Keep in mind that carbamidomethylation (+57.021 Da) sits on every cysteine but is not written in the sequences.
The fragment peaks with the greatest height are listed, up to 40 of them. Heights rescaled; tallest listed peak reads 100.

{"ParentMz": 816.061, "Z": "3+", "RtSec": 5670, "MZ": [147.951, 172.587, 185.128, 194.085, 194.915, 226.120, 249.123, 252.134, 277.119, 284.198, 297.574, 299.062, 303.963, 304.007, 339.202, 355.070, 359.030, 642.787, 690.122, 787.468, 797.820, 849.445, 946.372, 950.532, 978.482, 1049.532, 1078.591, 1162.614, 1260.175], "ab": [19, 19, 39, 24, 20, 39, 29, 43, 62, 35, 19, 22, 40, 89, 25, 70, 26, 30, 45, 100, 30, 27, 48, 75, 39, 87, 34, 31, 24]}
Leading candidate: GGHFAAM[Oxidation]EEPQLLAEDVQNFVK (60%) / something unlisted (40%)
Peaks accounted for: 339.202: int PQL; 642.787: b12^2+; 849.445: y7; 946.372: b9; 978.482: y8; 1049.532: y9; 1162.614: y10

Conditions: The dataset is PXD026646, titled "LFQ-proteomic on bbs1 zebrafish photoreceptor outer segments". Material from Danio rerio was analysed. Conditions of this sample: material: photoreceptor outer segments (retina); genotype: wild type sibling; time: adult, 5 months; extract: sucrose gradient enriched outer segments. The enzyme used for digestion was trypsin. Run on Q Exactive HF, fragmented with HCD.